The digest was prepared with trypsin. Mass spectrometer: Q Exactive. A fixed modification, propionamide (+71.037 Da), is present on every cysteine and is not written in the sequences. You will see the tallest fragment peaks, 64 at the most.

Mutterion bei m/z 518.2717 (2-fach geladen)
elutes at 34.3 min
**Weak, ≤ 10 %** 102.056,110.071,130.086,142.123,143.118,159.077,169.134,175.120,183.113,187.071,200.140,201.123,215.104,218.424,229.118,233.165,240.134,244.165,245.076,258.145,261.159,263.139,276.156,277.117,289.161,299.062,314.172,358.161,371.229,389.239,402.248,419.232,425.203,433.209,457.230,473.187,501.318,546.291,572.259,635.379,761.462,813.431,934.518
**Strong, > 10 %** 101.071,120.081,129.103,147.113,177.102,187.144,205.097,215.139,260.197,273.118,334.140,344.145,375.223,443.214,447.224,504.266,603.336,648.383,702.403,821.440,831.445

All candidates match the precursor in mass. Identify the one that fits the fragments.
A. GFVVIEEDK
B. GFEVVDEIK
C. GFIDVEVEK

B fits best. Count of matched b and y ions: 3 for A, 10 for B and 8 for C.

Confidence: almost certain
Labelled peaks: 177.102 = a2, 120.081 = imm. F, 205.097 = b2, 334.140 = b3, 603.336 = y5, 831.445 = y7, 147.113 = y1, 504.266 = y4, 702.403 = y6, 344.145 = internal-VDE, 260.197 = y2, 443.214 = internal-EVVD, 129.103 = y1-H2O, 245.076 = internal-DE, 215.104 = internal-VD, 130.086 = y1-NH3, 201.123 = internal-EV-CO, 229.118 = internal-EV, 102.056 = imm. E, 389.239 = y3, 813.431 = y7-H2O, 371.229 = y3-H2O, 433.209 = b4, 314.172 = internal-VVD, 457.230 = internal-VDEI, 277.117 = internal-FE, 358.161 = internal-DEI